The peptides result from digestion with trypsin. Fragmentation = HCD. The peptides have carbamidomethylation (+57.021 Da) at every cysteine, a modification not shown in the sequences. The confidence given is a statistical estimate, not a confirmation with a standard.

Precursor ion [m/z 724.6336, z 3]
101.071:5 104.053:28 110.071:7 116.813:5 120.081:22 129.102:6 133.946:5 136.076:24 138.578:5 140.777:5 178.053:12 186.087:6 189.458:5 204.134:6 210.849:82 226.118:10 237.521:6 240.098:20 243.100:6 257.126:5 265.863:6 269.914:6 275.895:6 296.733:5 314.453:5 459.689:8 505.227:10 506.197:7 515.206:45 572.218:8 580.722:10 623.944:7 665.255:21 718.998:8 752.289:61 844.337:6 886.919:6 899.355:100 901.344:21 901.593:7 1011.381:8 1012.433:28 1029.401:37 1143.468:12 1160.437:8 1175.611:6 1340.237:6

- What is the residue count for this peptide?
  19 residues in total.

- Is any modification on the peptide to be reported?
  None.

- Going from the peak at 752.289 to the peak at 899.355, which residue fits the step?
  The match is phenylalanine (F): gap 147.066, residue mass 147.068.

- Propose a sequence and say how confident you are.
  QHQGDYDGQMLFSCGDEGK [98%]

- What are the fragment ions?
  204.134 y2 +GK | 505.227 y5 +GDE | 665.255 y6 +C | 752.289 y7 +S | 899.355 y8 +F | 1012.433 y9 +L | 1143.468 y10 +M | 844.337 b7 | 901.344 b8 +G | 1029.401 b9 +Q | 515.206 b9++ | 1160.437 b10 +M | 580.722 b10++ | 129.102 y1-H2O | 1011.381 b9-H2O | 506.197 b9-H2O++ | 572.218 b10-NH3++ | 101.071 a1 | 186.087 int QG | 104.053 immonium M | 110.071 immonium H | 120.081 immonium F | 136.076 immonium Y

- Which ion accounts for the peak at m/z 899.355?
  m/z 899.355 is y8: the last 8 residues (FSCGDEGK), charge 1+.

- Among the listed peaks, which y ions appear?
  y2, y5, y6, y7, y8, y9 and y10.

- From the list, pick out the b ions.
  b7, b8, b9 and b10.